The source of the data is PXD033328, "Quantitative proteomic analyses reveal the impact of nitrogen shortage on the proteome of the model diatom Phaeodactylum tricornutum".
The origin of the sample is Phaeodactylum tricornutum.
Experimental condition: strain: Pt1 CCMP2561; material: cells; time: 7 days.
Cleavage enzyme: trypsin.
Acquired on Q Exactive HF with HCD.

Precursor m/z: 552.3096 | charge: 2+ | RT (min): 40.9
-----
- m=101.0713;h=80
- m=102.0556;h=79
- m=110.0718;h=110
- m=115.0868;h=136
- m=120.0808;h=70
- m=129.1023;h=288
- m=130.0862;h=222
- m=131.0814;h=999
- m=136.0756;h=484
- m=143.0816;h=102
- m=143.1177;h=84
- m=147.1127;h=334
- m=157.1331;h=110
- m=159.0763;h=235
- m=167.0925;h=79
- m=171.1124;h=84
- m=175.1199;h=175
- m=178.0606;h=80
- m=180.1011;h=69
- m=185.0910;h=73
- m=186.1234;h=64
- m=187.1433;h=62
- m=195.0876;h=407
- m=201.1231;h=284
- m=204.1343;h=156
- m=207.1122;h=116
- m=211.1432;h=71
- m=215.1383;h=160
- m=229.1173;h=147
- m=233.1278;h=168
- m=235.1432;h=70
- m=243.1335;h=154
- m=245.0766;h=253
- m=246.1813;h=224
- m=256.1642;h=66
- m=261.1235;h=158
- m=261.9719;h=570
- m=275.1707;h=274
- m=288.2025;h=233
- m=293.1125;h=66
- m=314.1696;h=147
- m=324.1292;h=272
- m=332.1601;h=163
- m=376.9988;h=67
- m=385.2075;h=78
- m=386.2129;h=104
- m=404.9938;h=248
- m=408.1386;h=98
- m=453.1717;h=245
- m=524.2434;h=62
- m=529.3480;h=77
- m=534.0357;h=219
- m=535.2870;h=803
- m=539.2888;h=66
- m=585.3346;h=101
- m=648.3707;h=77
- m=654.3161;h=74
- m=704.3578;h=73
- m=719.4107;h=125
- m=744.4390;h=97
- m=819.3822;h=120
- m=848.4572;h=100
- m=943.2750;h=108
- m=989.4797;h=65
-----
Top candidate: AAIEAIPYAGK
How sure: 0.99
Alternative assignments: none in contention
Mods: none; Calculated monoisotopic mass: 1102.6023 Da; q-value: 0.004; Protein match: Uncharacterized protein (PTTT1_LOCUS19954, A0A8J9SUV6); Species: Phaeodactylum tricornutum; Measured neutral mass: 1102.605 Da; Termini: one end was not made by the enzyme
Fragment matches:
147.1127: y1
204.1343: y2
275.1707: y3
535.2870: y5
648.3707: y6
719.4107: y7
848.4572: y8
143.0816: b2
256.1642: b3
385.2075: b4
129.1023: y1-H2O
130.0862: y1-NH3
186.1234: y2-H2O
115.0868: a2
314.1696: int. AIE
332.1601: int. PYA
102.0556: imm(E)
136.0756: imm(Y)